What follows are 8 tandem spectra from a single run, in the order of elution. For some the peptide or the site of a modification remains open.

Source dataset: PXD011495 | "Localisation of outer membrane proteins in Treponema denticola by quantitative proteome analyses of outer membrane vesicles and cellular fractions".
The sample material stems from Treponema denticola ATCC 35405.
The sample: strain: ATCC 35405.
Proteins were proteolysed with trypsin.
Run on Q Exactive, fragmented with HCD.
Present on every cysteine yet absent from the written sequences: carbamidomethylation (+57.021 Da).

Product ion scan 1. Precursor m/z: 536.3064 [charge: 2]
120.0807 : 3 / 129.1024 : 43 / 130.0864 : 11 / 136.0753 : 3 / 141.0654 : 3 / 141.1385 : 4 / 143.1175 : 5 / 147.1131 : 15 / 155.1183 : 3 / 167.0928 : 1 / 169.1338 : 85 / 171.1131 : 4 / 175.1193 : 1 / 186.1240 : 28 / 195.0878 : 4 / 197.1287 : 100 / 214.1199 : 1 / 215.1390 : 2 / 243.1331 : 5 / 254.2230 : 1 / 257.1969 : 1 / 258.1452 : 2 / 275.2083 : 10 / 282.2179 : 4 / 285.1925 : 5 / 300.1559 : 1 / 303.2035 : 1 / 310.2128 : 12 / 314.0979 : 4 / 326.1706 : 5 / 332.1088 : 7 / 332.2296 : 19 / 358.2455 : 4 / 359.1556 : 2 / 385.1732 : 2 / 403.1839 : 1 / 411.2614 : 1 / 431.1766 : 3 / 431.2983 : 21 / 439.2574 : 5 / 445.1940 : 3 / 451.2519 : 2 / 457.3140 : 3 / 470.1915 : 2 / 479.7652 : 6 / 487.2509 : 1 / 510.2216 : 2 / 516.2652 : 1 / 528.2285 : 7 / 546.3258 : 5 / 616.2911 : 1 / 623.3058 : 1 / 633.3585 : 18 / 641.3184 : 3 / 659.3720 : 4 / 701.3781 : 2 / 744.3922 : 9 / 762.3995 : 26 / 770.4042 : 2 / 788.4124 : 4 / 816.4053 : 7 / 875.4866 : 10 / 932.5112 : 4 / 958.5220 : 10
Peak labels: 129.1024: y1-18; 130.0864: y1-17; 143.1175: internal GL-28; 147.1131: y1; 169.1338: a2; 171.1131: internal GL; 186.1240: internal GK; 197.1287: b2; 215.1390: internal LE-28; 243.1331: internal LE; 257.1969: y2-18; 275.2083: y2; 282.2179: a3; 285.1925: internal VGK; 300.1559: internal GLE; 310.2128: b3; 314.0979: internal ESD-18; 332.1088: internal ESD; 332.2296: y3; 359.1556: internal SDVG; 411.2614: a4; 431.1766: internal ESDV; 431.2983: y4; 439.2574: b4; 445.1940: internal LESD; 546.3258: y5; 623.3058: b6-18; 633.3585: y6; 641.3184: b6; 744.3922: y7-18; 762.3995: y7; 875.4866: y8; 932.5112: y9
Top hit: [+26.0157]-LGLESDVGKK
Reliability: uncertain, 50%

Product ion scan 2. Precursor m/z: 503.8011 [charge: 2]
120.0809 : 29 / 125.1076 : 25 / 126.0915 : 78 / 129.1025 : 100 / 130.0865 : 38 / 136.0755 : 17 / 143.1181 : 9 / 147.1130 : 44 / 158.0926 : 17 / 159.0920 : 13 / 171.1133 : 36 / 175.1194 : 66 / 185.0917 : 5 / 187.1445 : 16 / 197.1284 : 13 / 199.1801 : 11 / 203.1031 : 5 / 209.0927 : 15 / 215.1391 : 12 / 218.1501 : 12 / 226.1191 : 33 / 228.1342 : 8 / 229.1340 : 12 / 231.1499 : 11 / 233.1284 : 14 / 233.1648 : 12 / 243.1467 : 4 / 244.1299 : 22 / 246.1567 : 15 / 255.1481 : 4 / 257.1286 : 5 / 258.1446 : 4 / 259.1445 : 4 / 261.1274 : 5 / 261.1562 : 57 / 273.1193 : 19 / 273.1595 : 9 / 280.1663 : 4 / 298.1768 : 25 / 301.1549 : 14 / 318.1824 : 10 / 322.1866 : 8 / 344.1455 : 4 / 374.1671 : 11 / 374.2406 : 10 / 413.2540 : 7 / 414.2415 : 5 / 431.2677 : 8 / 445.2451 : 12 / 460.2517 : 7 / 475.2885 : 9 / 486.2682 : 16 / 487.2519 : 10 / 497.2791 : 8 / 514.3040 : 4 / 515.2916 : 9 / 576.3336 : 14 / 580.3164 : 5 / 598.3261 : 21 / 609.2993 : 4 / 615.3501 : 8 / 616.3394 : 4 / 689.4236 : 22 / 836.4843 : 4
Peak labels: 120.0809: imm F; 129.1025: y1-18; 130.0865: y1-17; 143.1181: a1; 147.1130: y1; 171.1133: b1; 243.1467: y2-18; 244.1299: y2-17; 258.1446: b4-17^2; 261.1562: y2; 301.1549: b2-17; 318.1824: b2; 374.2406: y3; 413.2540: b3-18; 414.2415: b3-17; 431.2677: b3; 475.2885: y4; 514.3040: b4-18; 515.2916: b4-17; 576.3336: y5; 615.3501: b5-18; 616.3394: b5-17; 689.4236: y6; 836.4843: y7
Top hit: [+42.0106]-KFITTINK
Reliability: probable, 90%
Formula: C47H79N11O13; Matched intensity: 45%; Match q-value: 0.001; Taxon: Treponema denticola

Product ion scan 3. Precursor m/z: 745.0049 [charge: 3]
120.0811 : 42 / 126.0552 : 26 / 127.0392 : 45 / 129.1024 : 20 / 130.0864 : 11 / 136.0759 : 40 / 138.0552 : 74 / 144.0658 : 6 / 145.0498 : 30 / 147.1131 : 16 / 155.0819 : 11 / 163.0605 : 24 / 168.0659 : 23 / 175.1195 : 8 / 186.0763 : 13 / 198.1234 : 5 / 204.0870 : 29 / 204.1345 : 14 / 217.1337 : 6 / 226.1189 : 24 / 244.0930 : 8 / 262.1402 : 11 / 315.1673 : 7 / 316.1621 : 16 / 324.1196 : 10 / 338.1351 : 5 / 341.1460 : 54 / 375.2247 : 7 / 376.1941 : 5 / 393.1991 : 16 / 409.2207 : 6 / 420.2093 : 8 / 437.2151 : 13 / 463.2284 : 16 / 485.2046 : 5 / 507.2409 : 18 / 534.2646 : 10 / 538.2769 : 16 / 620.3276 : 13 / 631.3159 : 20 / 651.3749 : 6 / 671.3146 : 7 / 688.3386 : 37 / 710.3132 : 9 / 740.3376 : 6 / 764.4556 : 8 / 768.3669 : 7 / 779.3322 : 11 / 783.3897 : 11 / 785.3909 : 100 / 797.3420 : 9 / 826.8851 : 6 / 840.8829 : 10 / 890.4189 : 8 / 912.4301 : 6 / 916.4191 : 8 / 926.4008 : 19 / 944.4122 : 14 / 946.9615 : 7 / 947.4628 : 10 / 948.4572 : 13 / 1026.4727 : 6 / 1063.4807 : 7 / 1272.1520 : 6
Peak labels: 120.0811: imm F; 136.0759: imm Y; 155.0819: internal PG; 175.1195: y1; 198.1234: internal PQ-28; 226.1189: internal PQ; 244.0930: internal QD; 316.1621: y7^2; 341.1460: internal PQD; 376.1941: y4; 393.1991: y9^2; 409.2207: a4; 437.2151: b4; 463.2284: y5; 534.2646: y6; 631.3159: y7; 671.3146: y8-17; 688.3386: y8; 710.3132: b7; 768.3669: y9-17; 779.3322: b8-18; 785.3909: y9; 797.3420: b8; 916.4191: a9; 926.4008: b9-18; 944.4122: b9; 948.4572: y10; 1063.4807: y11
Top hit: ADIHTGDSFPQDYPGPASGSGR with an M+1 precursor
Reliability: secure, 99%
Formula: C95H138N28O35; Matched intensity: 50%; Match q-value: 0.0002; Taxon: Treponema denticola

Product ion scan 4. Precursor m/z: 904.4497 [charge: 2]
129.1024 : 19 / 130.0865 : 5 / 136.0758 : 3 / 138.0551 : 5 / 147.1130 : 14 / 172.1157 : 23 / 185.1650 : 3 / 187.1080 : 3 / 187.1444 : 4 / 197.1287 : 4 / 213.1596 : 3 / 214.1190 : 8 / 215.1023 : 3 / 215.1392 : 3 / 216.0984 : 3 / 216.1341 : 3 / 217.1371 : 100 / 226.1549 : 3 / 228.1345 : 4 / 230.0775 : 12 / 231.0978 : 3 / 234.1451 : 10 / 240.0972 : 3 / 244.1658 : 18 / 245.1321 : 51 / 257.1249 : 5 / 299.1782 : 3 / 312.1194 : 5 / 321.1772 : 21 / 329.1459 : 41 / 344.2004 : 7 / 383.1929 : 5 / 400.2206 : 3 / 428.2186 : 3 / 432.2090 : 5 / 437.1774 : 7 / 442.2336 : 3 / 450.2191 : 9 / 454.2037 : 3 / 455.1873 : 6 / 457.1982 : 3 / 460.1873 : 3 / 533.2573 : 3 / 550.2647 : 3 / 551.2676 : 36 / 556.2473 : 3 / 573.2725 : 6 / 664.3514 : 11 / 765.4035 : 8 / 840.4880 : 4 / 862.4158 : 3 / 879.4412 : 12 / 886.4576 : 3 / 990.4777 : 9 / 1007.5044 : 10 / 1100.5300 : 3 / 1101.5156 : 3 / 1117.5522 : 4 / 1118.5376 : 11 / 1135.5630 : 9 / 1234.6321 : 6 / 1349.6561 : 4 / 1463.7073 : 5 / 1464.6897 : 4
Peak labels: 129.1024: y1-18; 130.0865: y1-17; 147.1130: y1; 185.1650: internal IV-28; 187.1080: internal DV-28; 187.1444: internal TI-28; 197.1287: internal TI-18; 213.1596: internal IV; 214.1190: internal VN; 215.1023: internal DV; 215.1392: internal TI; 216.0984: internal NT; 216.1341: y2-18; 217.1371: a2; 228.1345: internal VQ; 230.0775: internal ND; 231.0978: internal TE; 234.1451: y2; 245.1321: b2; 257.1249: internal QQ; 321.1772: y3; 329.1459: internal VND; 344.2004: b3; 432.2090: y4-18; 442.2336: internal IVND; 450.2191: y4; 533.2573: y5-18; 551.2676: y5; 556.2473: b5-17; 573.2725: b5; 664.3514: y6; 765.4035: y7; 862.4158: y8-17; 879.4412: y8; 990.4777: y9-17; 1007.5044: y9; 1117.5522: y10-18; 1118.5376: y10-17; 1135.5630: y10; 1234.6321: y11; 1349.6561: y12; 1463.7073: y13
Top hit: MIVNDVQQNTITESSK with an M+1 precursor
Reliability: secure, 99%
Formula: C74H127N21O29S; Matched intensity: 80%; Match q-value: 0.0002; Taxon: Treponema denticola

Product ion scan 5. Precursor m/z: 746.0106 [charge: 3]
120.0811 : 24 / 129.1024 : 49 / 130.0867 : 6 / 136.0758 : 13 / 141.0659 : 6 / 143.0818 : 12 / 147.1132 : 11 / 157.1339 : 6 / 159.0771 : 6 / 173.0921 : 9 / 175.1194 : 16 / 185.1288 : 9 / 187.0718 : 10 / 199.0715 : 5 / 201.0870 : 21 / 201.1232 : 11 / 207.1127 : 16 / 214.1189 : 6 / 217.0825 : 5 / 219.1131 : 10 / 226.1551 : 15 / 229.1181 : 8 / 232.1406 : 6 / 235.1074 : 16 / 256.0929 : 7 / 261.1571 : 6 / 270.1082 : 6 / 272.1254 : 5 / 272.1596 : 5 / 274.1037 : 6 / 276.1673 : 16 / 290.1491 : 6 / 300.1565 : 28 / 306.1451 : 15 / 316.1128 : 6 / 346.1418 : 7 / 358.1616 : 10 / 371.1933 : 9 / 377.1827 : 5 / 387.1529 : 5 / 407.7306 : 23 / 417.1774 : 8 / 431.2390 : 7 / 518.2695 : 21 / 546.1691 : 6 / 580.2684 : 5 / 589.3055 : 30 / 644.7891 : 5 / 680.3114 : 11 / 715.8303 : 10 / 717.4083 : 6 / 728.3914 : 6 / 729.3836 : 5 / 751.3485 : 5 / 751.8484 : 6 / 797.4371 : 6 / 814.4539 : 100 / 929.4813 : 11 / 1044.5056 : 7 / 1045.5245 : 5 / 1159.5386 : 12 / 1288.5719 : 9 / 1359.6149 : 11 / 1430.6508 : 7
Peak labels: 120.0811: imm F; 143.0818: internal AA; 157.1339: internal IA-28; 159.0771: a2; 173.0921: internal AQ[+0.9840]-28; 175.1194: y1; 185.1288: internal IA; 187.0718: b2; 199.0715: internal Q[+0.9840]S-18; 201.0870: internal AQ[+0.9840]; 201.1232: internal DI-28; 207.1127: internal SF-28; 214.1189: internal AAA; 217.0825: internal Q[+0.9840]S; 219.1131: internal FA; 226.1551: internal PK; 229.1181: internal DI; 232.1406: y2; 235.1074: internal SF; 272.1254: internal AAE; 272.1596: a3; 290.1491: internal FAA; 300.1565: b3; 306.1451: internal SFA; 316.1128: internal AED; 371.1933: b4; 377.1827: internal SFAA; 387.1529: internal AAED; 407.7306: y9^2; 431.2390: y5; 518.2695: y6; 580.2684: y12^2; 589.3055: y7; 644.7891: y13^2; 680.3114: y14^2; 715.8303: y15^2; 717.4083: y8; 751.3485: y16^2; 751.8484: y16^2 M+1; 814.4539: y9; 929.4813: y10; 1044.5056: y11; 1159.5386: y12; 1288.5719: y13; 1359.6149: y14; 1430.6508: y15
Top hit: ADIAQ[+0.9840]SFAAAEDDDPKASGAAGR with an M+1 precursor
Reliability: favoured, 80%
Other candidates: ADIAQSFAAAEDDDPKASGAAGR with an M+2 precursor (outside chance, 10%)
Either deamidation, or the instrument picked a heavier isotope.
Taxon: Treponema denticola

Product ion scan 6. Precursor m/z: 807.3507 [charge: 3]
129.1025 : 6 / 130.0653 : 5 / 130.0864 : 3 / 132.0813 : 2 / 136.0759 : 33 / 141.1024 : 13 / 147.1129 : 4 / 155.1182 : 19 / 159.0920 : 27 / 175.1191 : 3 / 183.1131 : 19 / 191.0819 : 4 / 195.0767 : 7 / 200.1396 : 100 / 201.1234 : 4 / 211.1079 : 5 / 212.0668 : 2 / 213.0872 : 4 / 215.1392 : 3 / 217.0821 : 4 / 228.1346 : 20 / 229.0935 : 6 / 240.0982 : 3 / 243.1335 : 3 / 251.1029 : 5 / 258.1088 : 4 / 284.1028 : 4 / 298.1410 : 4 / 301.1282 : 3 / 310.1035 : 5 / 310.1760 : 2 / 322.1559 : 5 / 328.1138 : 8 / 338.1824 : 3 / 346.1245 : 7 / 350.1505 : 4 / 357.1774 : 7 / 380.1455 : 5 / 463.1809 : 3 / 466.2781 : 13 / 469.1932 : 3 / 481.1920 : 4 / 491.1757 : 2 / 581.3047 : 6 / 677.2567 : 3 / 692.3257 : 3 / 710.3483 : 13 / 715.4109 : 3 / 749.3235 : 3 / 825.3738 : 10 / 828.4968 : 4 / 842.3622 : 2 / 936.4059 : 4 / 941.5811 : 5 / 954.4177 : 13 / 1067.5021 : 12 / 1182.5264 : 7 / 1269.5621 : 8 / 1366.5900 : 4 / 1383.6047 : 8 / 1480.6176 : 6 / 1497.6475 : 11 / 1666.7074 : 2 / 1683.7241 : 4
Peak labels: 129.1025: y1-18; 130.0864: y1-17; 136.0759: imm Y; 147.1129: y1; 159.0920: imm W; 200.1396: a2; 211.1079: b2-17; 215.1392: internal IE-28; 217.0821: internal TD; 228.1346: b2; 229.0935: internal NN; 243.1335: internal IE; 301.1282: internal WN; 310.1760: y2; 322.1559: internal YW-28; 328.1138: internal ETD-18; 346.1245: internal ETD; 350.1505: internal YW; 357.1774: b3; 380.1455: internal TDY; 466.2781: y3; 581.3047: y4; 710.3483: y5; 749.3235: y12^2; 825.3738: y6; 842.3622: y13^2; 936.4059: y7-18; 954.4177: y7; 1067.5021: y8; 1182.5264: y9; 1269.5621: y10; 1383.6047: y11; 1480.6176: y12-17; 1497.6475: y12; 1666.7074: y13-17; 1683.7241: y13
Top hit: NIETDYWNNSDIEDEDRYK with an M+1 precursor
Reliability: secure, 99%
Formula: C103H147N27O41; Matched intensity: 73%; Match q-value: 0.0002; Taxon: Treponema denticola

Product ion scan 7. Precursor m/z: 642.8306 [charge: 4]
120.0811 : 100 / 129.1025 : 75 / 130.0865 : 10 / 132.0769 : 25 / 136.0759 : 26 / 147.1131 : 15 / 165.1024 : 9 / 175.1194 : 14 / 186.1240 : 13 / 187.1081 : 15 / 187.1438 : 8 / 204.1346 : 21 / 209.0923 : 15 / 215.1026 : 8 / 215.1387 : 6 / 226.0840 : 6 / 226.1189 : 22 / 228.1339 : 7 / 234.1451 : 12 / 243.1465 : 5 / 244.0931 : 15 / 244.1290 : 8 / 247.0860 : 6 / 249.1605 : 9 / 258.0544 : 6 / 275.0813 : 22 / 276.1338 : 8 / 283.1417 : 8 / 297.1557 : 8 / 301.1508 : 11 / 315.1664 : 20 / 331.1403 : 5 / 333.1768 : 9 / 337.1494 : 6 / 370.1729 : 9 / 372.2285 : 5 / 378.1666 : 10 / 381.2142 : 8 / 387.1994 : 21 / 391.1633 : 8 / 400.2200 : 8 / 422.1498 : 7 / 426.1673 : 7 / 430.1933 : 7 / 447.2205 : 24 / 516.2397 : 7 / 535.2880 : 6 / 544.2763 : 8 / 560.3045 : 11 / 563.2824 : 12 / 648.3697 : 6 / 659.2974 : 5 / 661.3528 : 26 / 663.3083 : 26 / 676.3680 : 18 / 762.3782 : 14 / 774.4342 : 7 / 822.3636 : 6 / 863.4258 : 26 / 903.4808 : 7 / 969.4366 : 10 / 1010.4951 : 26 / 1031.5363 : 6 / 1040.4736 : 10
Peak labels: 120.0811: imm F; 129.1025: y1-18; 130.0865: y1-17; 136.0759: imm Y; 147.1131: y1; 186.1240: b2; 187.1081: y2-17; 187.1438: internal IT-28; 204.1346: y2; 215.1026: internal DV; 215.1387: internal IT; 228.1339: internal IN; 243.1465: internal NK; 244.0931: internal QD; 244.1290: internal KD; 276.1338: internal FQ; 283.1417: b3-18; 301.1508: b3; 315.1664: y3-18; 333.1768: y3; 378.1666: internal DVY; 391.1633: internal FQD; 400.2200: b4; 430.1933: y4-17; 447.2205: y4; 535.2880: a5; 560.3045: y5; 563.2824: b5; 648.3697: a6; 661.3528: y6; 676.3680: b6; 774.4342: y7; 903.4808: y8; 1031.5363: y9
Top hit: GKDVYIFQDVENKQEITINEGK with an M+1 precursor
Reliability: probable, 95%
Formula: C113H179N29O39; Matched intensity: 60%; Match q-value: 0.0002; Taxon: Treponema denticola

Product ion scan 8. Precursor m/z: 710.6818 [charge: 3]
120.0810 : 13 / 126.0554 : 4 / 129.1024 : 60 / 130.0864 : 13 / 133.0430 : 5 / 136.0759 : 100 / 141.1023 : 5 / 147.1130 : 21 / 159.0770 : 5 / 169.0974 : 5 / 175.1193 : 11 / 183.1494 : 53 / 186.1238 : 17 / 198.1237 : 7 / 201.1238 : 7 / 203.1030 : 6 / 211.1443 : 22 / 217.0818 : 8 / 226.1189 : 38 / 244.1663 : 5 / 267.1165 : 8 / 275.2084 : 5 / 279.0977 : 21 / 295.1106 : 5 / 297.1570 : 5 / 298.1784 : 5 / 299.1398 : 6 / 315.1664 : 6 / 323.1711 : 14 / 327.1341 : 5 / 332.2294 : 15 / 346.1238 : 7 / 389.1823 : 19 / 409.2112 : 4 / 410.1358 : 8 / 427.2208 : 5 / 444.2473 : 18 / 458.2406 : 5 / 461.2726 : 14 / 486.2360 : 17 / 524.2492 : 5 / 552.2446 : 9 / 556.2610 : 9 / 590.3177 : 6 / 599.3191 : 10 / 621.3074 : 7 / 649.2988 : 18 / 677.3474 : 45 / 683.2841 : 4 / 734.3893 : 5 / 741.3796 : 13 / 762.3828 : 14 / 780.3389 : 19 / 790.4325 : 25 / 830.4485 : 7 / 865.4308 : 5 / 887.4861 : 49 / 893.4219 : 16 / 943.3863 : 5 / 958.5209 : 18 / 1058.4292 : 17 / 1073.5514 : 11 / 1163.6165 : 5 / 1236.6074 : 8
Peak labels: 129.1024: y1-18; 130.0864: y1-17; 136.0759: imm Y; 141.1023: internal AP-28; 147.1130: y1; 169.0974: internal AP; 183.1494: a2; 186.1238: internal GK; 198.1237: internal PQ-28; 201.1238: internal LS; 211.1443: b2; 217.0818: internal SE; 226.1189: internal PQ; 267.1165: internal YM-28; 275.2084: y2; 279.0977: internal YD; 295.1106: internal YM; 297.1570: internal EGK-18; 298.1784: internal PLS; 299.1398: internal YY-28; 315.1664: internal EGK; 323.1711: internal PPQ; 327.1341: internal YY; 332.2294: y3; 346.1238: internal SEE; 389.1823: internal PQY; 410.1358: internal MYD; 427.2208: internal PLSE; 444.2473: y8^2; 461.2726: y4; 486.2360: internal PPQY; 552.2446: internal PQYY; 556.2610: internal PLSEE; 590.3177: y5; 599.3191: b5; 649.2988: internal PPQYY; 677.3474: y6; 683.2841: internal PQYYM; 734.3893: a6; 762.3828: b6; 780.3389: internal PPQYYM; 790.4325: y7; 865.4308: a7; 887.4861: y8; 893.4219: b7; 958.5209: y9; 1073.5514: y10; 1236.6074: y11
Top hit: LPPQYYMYDAPLSEEGKK with an M+1 precursor
Reliability: secure, 99%
Formula: C98H145N21O30S; Matched intensity: 87%; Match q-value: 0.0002; Taxon: Treponema denticola